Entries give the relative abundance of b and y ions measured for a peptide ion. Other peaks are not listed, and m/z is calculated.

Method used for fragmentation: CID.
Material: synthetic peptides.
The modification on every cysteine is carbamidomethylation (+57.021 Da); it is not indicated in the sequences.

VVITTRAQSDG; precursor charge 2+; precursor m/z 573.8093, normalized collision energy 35
191.066	5	y2
199.144	27	b2
278.098	27	y3
312.228	14	b3
367.675	3	y7^2
371.235	3	b7^2
406.157	12	y4
413.276	11	b4
418.199	2	y8^2
435.264	11	b8^2
474.741	62	y9^2
477.194	14	y5
478.780	17	b9^2
514.324	6	b5
524.275	4	y10^2
536.293	47	b10^2
633.295	16	y6
670.425	23	b6
734.343	27	y7
741.462	28	b7
835.390	64	y8
869.520	90	b8
948.474	100	y9
956.552	16	b9

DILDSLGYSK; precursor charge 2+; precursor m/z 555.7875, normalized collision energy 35
229.118	27	b2
234.145	4	y2
342.202	8	b3
397.208	5	y3
441.732	14	y8^2
454.230	28	y4
457.229	9	b4
498.274	2	y9^2
544.261	7	b5
567.314	8	y5
654.346	17	y6
657.345	16	b6
714.367	3	b7
769.373	37	y7
877.430	7	b8
882.457	100	y8
964.462	2	b9

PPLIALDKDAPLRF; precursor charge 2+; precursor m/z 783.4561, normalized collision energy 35
308.197	6	b3
322.187	1	y2
421.281	13	b4
423.745	1	y7^2
492.318	10	b5
532.324	14	y4
537.801	1	y9^2
573.319	3	y10^2
603.361	100	y5
605.402	8	b6
622.866	1	b12^2
629.861	6	y11^2
686.403	12	y12^2
700.917	21	b13^2
718.388	13	y6
720.429	34	b7
734.930	54	y13^2
846.483	40	y7
848.524	13	b8
961.510	21	y8
963.551	57	b9
1034.588	8	b10
1074.594	19	y9
1145.631	27	y10
1244.725	1	b12
1258.715	10	y11
1371.799	5	y12
1468.852	3	y13

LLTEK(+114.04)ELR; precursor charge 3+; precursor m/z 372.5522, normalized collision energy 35
175.119	2	y1
227.175	16	b2
288.203	6	y2
328.223	5	b3
330.195	6	y4^2
350.205	3	b5^2
394.717	1	y5^2
414.727	1	b6^2
417.246	7	y3
445.241	100	y6^2
457.266	2	b4
501.783	20	y7^2
659.383	2	y4

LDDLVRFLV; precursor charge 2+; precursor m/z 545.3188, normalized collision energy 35
229.118	8	b2
344.145	10	b3
378.239	5	y3
430.237	10	b7^2
457.229	9	b4
486.779	100	b8^2
488.777	2	y8^2
534.340	19	y4
556.298	4	b5
633.408	21	y5
712.399	11	b6
746.492	6	y6
859.467	16	b7
861.519	21	y7
972.551	20	b8
976.546	1	y8

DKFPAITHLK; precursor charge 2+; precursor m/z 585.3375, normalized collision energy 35
244.129	14	b2
260.197	1	y2
390.242	3	y7^2
391.198	38	b3
397.256	2	y3
455.743	2	b8^2
463.777	10	y8^2
488.250	1	b4
498.303	8	y4
512.285	3	b9^2
527.824	23	y9^2
559.287	3	b5
611.388	2	y5
672.372	5	b6
682.425	4	y6
773.419	1	b7
779.477	100	y7
910.478	2	b8
926.546	34	y8
1023.562	3	b9

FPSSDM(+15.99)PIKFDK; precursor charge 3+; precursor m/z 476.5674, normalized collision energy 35
147.113	2	y1
245.128	21	b2
332.160	3	b3
374.224	3	y6^2
409.208	3	y3
447.741	22	y7^2
505.255	5	y8^2
534.219	13	b5
537.303	5	y4
548.771	11	y9^2
583.781	14	b10^2
592.287	79	y10^2
641.295	100	b11^2
650.387	10	y5
681.255	3	b6
747.440	5	y6
894.475	2	y7

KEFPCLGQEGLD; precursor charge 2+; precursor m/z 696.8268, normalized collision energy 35
247.129	2	y2
258.145	4	b2
304.150	2	y3
388.194	4	b6^2
405.213	54	b3
433.193	7	y4
502.266	2	b4
561.251	4	y5
573.766	8	b10^2
618.273	29	y6
630.308	100	b11^2
662.297	13	b5
731.357	10	y7
775.381	45	b6
832.402	7	b7
891.388	3	y8
960.461	15	b8
988.440	86	y9
1089.503	15	b9
1135.509	8	y10
1146.525	8	b10

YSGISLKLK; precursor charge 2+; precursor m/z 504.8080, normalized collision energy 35
147.113	2	y1
251.103	28	b2
260.197	10	y2
294.708	2	y5^2
308.124	14	b3
351.250	1	y6^2
375.213	7	b7^2
379.760	33	y7^2
388.292	9	y3
421.208	8	b4
423.276	48	y8^2
588.408	100	y5
621.324	4	b6
701.492	13	y6
749.419	5	b7
758.513	97	y7
845.545	29	y8
862.503	16	b8